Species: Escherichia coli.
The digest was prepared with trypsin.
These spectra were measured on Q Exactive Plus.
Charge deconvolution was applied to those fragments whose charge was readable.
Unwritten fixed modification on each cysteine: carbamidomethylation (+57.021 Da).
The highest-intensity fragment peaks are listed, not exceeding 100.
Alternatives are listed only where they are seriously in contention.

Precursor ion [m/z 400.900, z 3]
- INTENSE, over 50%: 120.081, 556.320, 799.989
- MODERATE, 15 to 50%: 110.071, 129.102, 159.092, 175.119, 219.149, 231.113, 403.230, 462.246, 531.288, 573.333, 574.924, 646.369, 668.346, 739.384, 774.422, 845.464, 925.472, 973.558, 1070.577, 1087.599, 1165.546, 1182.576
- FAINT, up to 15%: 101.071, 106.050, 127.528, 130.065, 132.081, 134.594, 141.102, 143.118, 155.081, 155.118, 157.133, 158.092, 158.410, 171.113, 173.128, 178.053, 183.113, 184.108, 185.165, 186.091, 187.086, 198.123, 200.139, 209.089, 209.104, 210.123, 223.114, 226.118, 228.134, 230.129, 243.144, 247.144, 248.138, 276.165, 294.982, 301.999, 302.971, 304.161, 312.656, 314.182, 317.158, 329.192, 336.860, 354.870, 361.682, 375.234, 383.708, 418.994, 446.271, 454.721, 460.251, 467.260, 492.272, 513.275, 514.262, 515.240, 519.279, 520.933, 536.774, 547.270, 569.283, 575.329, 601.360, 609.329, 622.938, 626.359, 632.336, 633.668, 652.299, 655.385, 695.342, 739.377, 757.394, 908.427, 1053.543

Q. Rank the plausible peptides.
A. INKAQALWTR
Certainty: 0.99

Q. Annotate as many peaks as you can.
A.
845.464,y7
462.246,y3
159.092,W immonium
1087.599,y9
774.422,y6
175.119,y1
1070.577,y9-NH3
646.369,y5
973.558,y8
575.329,y4
200.139,a2
276.165,y2
314.182,int(NKA)
626.359,b6
228.134,b2
101.071,Q immonium
158.092,y1-NH3
609.329,b6-NH3
210.123,b2-H2O
757.394,y6-NH3
223.114,y3-NH3 2+